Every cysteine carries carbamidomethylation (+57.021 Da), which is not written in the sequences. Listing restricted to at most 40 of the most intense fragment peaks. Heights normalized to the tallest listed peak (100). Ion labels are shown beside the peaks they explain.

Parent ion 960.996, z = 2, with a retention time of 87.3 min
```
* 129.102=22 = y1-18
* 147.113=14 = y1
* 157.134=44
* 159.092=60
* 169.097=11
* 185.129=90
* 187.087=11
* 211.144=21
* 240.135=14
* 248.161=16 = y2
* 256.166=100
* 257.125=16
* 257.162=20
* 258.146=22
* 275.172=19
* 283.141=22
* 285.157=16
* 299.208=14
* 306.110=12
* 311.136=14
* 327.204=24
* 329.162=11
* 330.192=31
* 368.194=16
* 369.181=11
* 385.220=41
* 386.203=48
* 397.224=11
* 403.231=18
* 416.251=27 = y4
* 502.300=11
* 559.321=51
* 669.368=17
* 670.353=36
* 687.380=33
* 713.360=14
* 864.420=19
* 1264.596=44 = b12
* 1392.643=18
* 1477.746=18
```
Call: (pyro)-QTAPPVRPMTSDQLPATK
How sure: fairly confident
Next best: none
Formula: C83H137N23O27S
Explained intensity: 12%
Cleavages seen: 4 of 17
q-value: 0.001
Protein: Conserved protein (Rv2237A, I6XDU8)
Location: 30-47
Order not fixed by the main ion series: Q1-D12, Q13-L14, P15-A16

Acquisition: The sample under study is from Mycobacterium tuberculosis H37Rv. Proteins were cut into peptides with trypsin. Instrument = Orbitrap Eclipse.